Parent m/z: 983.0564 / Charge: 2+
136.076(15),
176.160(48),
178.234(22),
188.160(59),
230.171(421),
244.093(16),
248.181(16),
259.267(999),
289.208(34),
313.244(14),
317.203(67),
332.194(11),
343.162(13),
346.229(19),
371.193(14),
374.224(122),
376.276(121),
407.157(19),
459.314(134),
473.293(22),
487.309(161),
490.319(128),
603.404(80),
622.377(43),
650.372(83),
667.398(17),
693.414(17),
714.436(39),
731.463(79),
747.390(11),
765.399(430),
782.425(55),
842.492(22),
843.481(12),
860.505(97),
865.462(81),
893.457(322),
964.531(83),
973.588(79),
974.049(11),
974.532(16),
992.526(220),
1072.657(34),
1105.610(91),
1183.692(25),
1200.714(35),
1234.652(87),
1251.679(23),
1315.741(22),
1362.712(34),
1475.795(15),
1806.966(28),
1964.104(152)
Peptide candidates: {"(tmt)-SGLYDQVIEQLNK(tmt)": "99%"}
Calculated monoisotopic mass: 1964.0984 Da | Error: -0.1 ppm | Explained intensity: 69% | Backbone bonds with an ion: 12 of 12 | From protein: Probable NADH-dependent butanol dehydrogenase 1 (yugJ, O05239) | Location: 45-57 | Neutral mass: 1964.098 Da | Order taken from the database: none
Annotated peaks:
ion	m/z
b5	765.399
tag ion	230.171
b6	893.457
b7	992.526
b3	487.309
a3	459.314
y2	490.319
b2	374.224
y1	376.276
y5	860.505
b8	1105.610
b9	1234.652
b4	650.372
a7	964.531
a6	865.462
y3	603.404
y4	731.463
y6	973.588
b1	317.203
a4	622.377
y4-NH3	714.436
y8	1200.714
b10	1362.712
a1	289.208
y7	1072.657
y8-NH3	1183.692
y2-NH3	473.293
y5-H2O	842.492
y9	1315.741
a2	346.229
internal-YDQ	407.157
internal-DQ	244.093
b11	1475.795
imm Y	136.076
internal-IEQ	371.193
internal-DQV	343.162
y5-NH3	843.481
precursor-H2O^2	974.049
b5-H2O	747.390

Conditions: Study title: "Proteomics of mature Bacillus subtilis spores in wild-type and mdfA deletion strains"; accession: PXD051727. The material is from Bacillus subtilis PY79. Sample conditions: strain: PY79; material: mature spores; extract: high pH reversed-phase peptide fraction; fraction: 5. Protease for the digest: trypsin. Spectrometer: Orbitrap Fusion.